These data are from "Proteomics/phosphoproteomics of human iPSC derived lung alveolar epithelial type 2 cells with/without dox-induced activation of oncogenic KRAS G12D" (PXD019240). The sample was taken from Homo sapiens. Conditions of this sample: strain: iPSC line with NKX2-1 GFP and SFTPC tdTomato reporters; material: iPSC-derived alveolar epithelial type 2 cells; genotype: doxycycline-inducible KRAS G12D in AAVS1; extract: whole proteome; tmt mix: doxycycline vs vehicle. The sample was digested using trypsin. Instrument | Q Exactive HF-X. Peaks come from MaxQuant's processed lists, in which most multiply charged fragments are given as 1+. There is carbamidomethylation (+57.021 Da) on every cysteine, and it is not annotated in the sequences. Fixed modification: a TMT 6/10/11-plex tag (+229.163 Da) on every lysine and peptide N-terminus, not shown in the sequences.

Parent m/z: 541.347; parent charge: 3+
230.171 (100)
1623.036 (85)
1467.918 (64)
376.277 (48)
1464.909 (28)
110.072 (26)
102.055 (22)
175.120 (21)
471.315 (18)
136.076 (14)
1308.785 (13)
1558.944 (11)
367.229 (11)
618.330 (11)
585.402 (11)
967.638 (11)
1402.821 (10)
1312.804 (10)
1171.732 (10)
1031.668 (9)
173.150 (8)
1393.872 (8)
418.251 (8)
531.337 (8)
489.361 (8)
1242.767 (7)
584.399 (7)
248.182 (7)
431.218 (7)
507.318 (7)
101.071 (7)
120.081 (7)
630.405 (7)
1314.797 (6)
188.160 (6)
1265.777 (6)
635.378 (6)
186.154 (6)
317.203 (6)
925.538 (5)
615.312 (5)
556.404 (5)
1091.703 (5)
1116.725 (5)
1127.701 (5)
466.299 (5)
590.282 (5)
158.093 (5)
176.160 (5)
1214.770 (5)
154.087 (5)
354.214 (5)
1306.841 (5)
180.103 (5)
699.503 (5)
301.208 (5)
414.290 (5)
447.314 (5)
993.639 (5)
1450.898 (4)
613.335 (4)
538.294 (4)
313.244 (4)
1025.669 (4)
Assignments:
101.071,Q immonium
230.171,tag ion
317.203,b1
376.277,y1
418.251,b2
507.318,y2
531.337,b3
630.405,b4
635.378,y3
1091.703,y5
Assignment: STIVKQMK
Certainty: 0.90
Competing matches: none in contention
Mods: only the fixed ones
Elemental formula: C64[13C]12H135N14[15N]3O18S
Calculated mass: 1621.0205 Da
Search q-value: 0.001
Neutral mass: 1621.019 Da